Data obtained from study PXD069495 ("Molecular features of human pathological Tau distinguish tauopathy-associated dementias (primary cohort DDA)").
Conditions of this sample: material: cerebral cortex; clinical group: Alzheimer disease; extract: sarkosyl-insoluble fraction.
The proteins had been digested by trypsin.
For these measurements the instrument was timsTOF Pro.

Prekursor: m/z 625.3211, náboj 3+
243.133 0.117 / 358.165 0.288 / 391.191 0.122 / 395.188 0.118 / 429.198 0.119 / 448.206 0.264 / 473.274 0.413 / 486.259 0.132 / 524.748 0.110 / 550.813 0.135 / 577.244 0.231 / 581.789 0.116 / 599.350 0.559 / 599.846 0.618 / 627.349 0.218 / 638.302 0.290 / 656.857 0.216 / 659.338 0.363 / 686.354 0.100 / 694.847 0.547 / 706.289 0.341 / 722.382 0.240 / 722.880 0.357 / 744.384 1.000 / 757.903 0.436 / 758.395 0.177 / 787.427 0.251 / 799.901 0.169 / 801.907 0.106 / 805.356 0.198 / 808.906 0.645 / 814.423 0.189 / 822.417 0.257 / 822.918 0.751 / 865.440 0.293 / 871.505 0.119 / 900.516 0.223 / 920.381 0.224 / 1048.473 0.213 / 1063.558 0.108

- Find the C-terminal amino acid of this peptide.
  It is lysine (K).

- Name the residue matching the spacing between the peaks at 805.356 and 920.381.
  A residue mass of 115.027, that of aspartate (D), matches the observed gap of 115.025.

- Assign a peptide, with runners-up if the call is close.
  GSLEVLNLKDVEEGDEK
Conf.: 99%

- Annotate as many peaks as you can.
  y4 448.21
y5 577.24
y6 706.29
y7 805.36
y8 920.38
y9 1048.47
y9++ 524.75
y11++ 638.30
y12++ 694.85
y13++ 744.38
y14++ 808.91
y15++ 865.44
b5 486.26
b6 599.35
b15++ 799.90
int LE 243.13
Probably co-isolated: DIEAMDPSILKGEPATGK/3 at m/z 624.65, with b4 429.20, y5 473.27, y7 659.34, y8 787.43, y9 900.52